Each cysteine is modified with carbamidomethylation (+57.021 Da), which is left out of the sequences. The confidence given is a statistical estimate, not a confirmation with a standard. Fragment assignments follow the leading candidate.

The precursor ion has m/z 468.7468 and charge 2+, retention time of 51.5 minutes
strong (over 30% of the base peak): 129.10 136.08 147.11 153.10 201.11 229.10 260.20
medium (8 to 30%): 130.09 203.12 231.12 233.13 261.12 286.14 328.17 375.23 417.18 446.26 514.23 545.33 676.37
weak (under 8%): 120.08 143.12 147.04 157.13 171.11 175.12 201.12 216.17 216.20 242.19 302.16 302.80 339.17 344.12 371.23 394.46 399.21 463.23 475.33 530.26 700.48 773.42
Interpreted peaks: 147.11 (y1 +K) | 260.20 (y2 +I) | 375.23 (y3 +D) | 446.26 (y4 +A) | 545.33 (y5 +V) | 676.37 (y6 +M) | 773.42 (y7 +P) | 261.12 (b2 +YP) | 129.10 (y1-H2O) | 130.09 (y1-NH3) | 242.19 (y2-H2O) | 233.13 (a2) | 143.12 (internal VA-CO) | 171.11 (internal VA) | 201.11 (internal PM-CO) | 203.12 (internal MV-CO) | 229.10 (internal PM) | 231.12 (internal MV) | 286.14 (internal VAD) | 302.16 (internal MVA) | 328.17 (internal PMV) | 399.21 (internal PMVA) | 417.18 (internal MVAD) | 514.23 (internal PMVAD) | 136.08 (Y immonium)
Suggested sequence: YPMVADIK
Posterior probability: 0.99
Also possible: n/a
Chemical formula: C43H69N9O12S; Calculated mass: 935.4786 Da; Matched intensity: 85%; Cleavages seen: 7 of 7; Taxon: Proteus mirabilis

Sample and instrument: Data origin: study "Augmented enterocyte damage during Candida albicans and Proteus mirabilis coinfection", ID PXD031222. Species listed for the study: Candida albicans and Proteus mirabilis HI4320. Proteolytic enzyme: trypsin. Mass spectrometer: Q Exactive HF.